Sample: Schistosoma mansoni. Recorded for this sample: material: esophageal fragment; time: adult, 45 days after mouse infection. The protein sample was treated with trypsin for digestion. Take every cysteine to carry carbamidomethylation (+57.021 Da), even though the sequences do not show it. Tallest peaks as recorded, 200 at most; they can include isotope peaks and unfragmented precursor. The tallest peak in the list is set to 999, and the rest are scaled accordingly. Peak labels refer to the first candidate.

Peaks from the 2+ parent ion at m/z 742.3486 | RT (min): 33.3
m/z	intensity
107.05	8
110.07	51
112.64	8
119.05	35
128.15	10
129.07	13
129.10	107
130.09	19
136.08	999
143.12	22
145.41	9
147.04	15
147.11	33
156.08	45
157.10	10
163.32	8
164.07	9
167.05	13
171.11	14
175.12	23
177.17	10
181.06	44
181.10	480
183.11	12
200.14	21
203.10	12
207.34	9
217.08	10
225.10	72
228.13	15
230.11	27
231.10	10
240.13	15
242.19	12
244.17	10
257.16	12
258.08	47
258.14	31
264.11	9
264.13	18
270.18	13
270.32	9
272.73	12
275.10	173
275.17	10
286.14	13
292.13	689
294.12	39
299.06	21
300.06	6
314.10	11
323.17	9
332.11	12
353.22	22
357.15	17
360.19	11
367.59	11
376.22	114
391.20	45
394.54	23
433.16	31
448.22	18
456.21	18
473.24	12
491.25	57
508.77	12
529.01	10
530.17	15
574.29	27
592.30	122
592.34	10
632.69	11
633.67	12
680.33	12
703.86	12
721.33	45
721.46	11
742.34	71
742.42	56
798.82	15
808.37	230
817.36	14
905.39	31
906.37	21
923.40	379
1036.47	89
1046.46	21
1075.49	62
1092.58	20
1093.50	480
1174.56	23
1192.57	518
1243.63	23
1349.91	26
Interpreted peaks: 147.11: y1, 275.17: y2, 376.22: y3, 491.25: y4, 592.30: y5, 721.33: y6, 808.37: y7, 923.40: y8, 1036.47: y9, 1093.50: y10, 1192.57: y11, 292.13: b2, 391.20: b3, 448.22: b4, 129.10: y1-H2O, 130.09: y1-NH3, 257.16: y2-H2O, 258.14: y2-NH3, 473.24: y4-H2O, 574.29: y5-H2O, 905.39: y8-H2O, 906.37: y8-NH3, 1075.49: y10-H2O, 1174.56: y11-H2O, 275.10: b2-NH3, 264.13: a2, 143.12: internal GI-CO, 157.10: internal VG, 171.11: internal GI, 200.14: internal QV-CO, 203.10: internal ET-CO, 217.08: internal SE, 228.13: internal QV, 230.11: internal TQ, 231.10: internal ET, 270.18: internal VGI, 286.14: internal GID, 314.10: internal DSE-H2O, 332.11: internal DSE, 433.16: internal DSET, 136.08: immonium Y
Peptide: YQVGIDSETDTQK
Match probability: 99%
Elemental formula: C62H98N16O26 | Mass error: -0.8 ppm | Matched intensity: 75% | Bond coverage: 11 of 12 | Residues the ladder does not order: Y1-Q2